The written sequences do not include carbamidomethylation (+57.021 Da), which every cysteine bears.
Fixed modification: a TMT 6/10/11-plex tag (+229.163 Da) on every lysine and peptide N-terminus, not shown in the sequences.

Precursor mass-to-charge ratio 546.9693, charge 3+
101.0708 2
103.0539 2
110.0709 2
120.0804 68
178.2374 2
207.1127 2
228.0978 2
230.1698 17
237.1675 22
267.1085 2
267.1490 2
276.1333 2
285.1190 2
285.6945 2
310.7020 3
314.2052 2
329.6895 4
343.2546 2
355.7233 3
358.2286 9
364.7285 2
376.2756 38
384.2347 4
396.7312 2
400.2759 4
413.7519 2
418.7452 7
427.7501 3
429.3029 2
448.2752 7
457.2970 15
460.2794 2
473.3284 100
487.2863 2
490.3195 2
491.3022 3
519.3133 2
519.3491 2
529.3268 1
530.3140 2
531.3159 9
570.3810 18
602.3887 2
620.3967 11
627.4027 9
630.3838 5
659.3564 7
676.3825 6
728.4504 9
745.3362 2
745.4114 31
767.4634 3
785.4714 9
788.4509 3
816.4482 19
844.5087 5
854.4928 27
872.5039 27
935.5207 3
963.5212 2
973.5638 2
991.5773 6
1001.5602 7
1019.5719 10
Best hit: LGMVDAFQGDK [confident, 99%]
Chemical formula: C67[13C]8H121N15[15N]2O21S | Precursor mass error: +0.5 ppm | Bonds covered: 9 of 10 | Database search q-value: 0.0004 | Organism: Felis catus | Precursor neutral mass: 1637.886 Da | Residues the ladder does not order: Q8-G9
Fragment matches: Imm-Q 101.0708, Imm-F 120.0804, cleaved tag 230.1698, y4-H2O^2+ 329.6895, b1 343.2546, y1 376.2756, b2 400.2759, y2 491.3022, y3-H2O 530.3140, b3 531.3159, a4 602.3887, b4 630.3838, y4-NH3 659.3564, y4 676.3825, b5 745.4114, a6 788.4509, b6 816.4482, a7 935.5207, b7 963.5212
Another precursor seems to contribute: QVIGTGSFFPK [z=3] - b2 457.2970, y2 473.3284, b3 570.3810, y3 620.3967, b4 627.4027, b5 728.4504, y4 767.4634, b6 785.4714, y5 854.4928, b7 872.5039, b8 1019.5719

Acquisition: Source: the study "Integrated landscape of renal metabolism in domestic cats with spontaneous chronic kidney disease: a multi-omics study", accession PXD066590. The sample under study is from Felis catus. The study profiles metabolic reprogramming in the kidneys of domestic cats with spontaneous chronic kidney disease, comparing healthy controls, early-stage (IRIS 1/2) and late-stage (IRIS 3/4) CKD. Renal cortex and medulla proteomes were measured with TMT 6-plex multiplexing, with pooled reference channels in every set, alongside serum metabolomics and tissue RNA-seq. Experimental condition: material: kidney medulla. Peptides were generated by digestion with trypsin. Acquired on Orbitrap Fusion Lumos.